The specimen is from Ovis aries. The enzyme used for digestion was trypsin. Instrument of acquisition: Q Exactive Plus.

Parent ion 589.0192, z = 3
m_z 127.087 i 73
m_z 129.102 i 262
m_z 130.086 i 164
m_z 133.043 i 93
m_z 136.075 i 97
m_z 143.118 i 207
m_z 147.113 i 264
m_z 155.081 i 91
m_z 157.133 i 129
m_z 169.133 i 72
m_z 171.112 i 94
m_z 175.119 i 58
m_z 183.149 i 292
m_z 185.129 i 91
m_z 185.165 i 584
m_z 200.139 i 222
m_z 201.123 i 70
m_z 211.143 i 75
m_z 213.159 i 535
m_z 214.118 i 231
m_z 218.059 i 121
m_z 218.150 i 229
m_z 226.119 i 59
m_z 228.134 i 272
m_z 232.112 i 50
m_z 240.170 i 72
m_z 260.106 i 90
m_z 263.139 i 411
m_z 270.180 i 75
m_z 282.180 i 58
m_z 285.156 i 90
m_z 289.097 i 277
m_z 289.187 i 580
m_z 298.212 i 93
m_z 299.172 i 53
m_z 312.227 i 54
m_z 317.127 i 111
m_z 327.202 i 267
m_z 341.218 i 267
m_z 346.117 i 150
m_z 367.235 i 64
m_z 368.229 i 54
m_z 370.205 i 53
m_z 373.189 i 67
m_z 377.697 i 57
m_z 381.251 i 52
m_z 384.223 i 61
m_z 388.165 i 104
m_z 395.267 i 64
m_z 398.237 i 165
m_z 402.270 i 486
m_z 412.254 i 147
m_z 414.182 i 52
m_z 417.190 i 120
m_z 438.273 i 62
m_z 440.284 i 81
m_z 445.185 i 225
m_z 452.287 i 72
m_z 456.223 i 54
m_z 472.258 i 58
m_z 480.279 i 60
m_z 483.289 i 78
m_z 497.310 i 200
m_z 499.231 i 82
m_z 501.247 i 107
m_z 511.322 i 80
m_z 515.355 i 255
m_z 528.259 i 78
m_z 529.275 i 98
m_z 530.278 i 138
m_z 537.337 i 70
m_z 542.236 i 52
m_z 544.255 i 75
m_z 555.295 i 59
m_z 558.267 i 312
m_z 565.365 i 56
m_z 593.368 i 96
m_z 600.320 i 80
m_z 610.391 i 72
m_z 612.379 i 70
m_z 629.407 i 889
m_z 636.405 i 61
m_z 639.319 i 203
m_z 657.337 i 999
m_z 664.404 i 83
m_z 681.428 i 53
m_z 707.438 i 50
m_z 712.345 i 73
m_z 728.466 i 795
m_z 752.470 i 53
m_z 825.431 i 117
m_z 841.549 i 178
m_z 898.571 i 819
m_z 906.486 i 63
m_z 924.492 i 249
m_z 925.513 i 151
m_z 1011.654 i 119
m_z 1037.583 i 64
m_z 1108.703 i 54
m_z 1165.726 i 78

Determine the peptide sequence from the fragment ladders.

Precursor at m/z 589.0192 and 3+, hence neutral mass 1764.036 Da.

y series from the C-terminal end, starting value H2O + H+ (19.018):
y1 147.113: +128.095 = K
y2 218.150: +71.037 = A
y3 289.187: +71.037 = A
y4 402.270: +113.083 = L/I
y5 515.355: +113.085 = L/I
y7 728.466: +213.111 = a gap that could be G + R, or N + V
y8 841.549: +113.083 = L/I
y9 898.571: +57.022 = G
y10 1011.654: +113.083 = L/I
y11 1108.703: +97.049 = P
y12 1165.726: +57.023 = G
Step from the final y ion to the whole peptide (MH+): 599.32 = an unread stretch

b series, read from the N-terminus, starting from a proton (1.007):
b2 213.159: +212.152 = a gap that could be L/I + V
b3 312.227: +99.068 = V
b4 472.258: +160.031 = C(+57.02)
b5 529.275: +57.017 = G
b6 600.320: +71.045 = A
b7 657.337: +57.017 = G
b(n) 924.492: +267.155 = an unread stretch
b(n) 1037.583: +113.091 = L/I

What the steps support is [212.152 Da]VC[+57.0215]GAGPLGL[213.111 Da]LLAAK; they leave the rest open. I and L are not distinguished.

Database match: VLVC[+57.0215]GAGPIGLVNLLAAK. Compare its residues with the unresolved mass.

The gap of 212.152 is VL, calculated 212.152.
The gap of 213.111 is VN, calculated 213.111.
Whole peptide: calculated 1764.033 Da, measured 1764.036.

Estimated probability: 0.99
Fragment ions: internal GP-CO = 127.087; y1-H2O = 129.102; y1-NH3 = 130.086; C(cam) immonium = 133.043; internal IG-CO = 143.118; y1 = 147.113; internal GP = 155.081; internal LA-CO = 157.133; internal IG = 171.112; internal PI-CO = 183.149; internal LA = 185.129; a2 = 185.165; y2-H2O = 200.139; y2-NH3 = 201.123; internal PI = 211.143; b2 = 213.159; internal VN = 214.118; internal C[+57.0215]G = 218.059; y2 = 218.150; internal AGP = 226.119; internal NL = 228.134; internal VC[+57.0215]-CO = 232.112; internal VC[+57.0215] = 260.106; internal GLV = 270.180; internal C[+57.0215]GA = 289.097; y3 = 289.187; internal LLA = 298.212; b3 = 312.227; internal VC[+57.0215]G = 317.127; internal LVN = 327.202; internal NLL = 341.218; internal C[+57.0215]GAG = 346.117; internal LVC[+57.0215] = 373.189; internal PIGL = 381.251; internal GLVN = 384.223; internal VC[+57.0215]GA = 388.165; y4 = 402.270; internal NLLA = 412.254; internal LVNL = 440.284; b4 = 472.258; y5 = 515.355; b5 = 529.275; b6 = 600.320; b7 = 657.337; y7 = 728.466; y8 = 841.549; y9 = 898.571; b10-H2O = 906.486; b10 = 924.492; y10 = 1011.654; b11 = 1037.583; y11 = 1108.703; y12 = 1165.726